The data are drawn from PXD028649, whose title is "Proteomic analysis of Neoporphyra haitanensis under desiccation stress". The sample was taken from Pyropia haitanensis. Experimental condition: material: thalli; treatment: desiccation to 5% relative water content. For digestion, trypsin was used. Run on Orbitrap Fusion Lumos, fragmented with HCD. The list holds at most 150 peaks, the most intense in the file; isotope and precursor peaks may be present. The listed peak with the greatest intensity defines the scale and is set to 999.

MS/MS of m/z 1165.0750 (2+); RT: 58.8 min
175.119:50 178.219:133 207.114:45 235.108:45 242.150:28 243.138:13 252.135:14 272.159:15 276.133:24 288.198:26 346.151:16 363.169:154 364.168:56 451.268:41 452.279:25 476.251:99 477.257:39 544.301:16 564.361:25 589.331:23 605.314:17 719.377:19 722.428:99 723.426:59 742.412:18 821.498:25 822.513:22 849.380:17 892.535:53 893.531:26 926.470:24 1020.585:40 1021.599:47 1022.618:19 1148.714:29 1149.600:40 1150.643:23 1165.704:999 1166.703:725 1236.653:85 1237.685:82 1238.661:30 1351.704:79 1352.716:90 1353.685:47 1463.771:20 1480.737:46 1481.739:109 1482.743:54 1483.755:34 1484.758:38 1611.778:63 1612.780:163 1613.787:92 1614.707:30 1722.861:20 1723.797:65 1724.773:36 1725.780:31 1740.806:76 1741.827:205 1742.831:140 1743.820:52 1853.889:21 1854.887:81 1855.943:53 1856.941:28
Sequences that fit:
1. SFQLIEMEDSEQAVSALYLR (prob. 0.99)
Modifications: none; Molecular formula: C102H161N25O35S; Precursor mass error: +2.0 ppm; Matched intensity: 28%; Bond coverage: 16 of 19; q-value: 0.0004; Protein: Uncharacterized protein (I4F81_002657, A0ACC3BQS2); Residues: 89-108; Measured neutral mass: 2328.135 Da; Order not fixed by the main ion series: S1-F2, S10-E11, S15-A16
Peak annotations: y1 +R (175.12); y2 +L (288.20); y3 +Y (451.27); y4 +L (564.36); y6 +SA (722.43); y7 +V (821.50); y8 +A (892.54); y9 +Q (1020.59); y11 +SE (1236.65); y12 +D (1351.70); y13 +E (1480.74); y14 +M (1611.78); y15 +E (1740.81); y16 +I (1853.89); b2 +SF (235.11); b3 +Q (363.17); b4 +L (476.25); b5 +I (589.33); y15-NH3 (1723.80); a2 (207.11); int. QL (242.15); int. SAL (272.16); int. FQ (276.13); b4 isotope (477.26); y6 isotope (723.43); y8 isotope (893.53); y12 isotope (1352.72)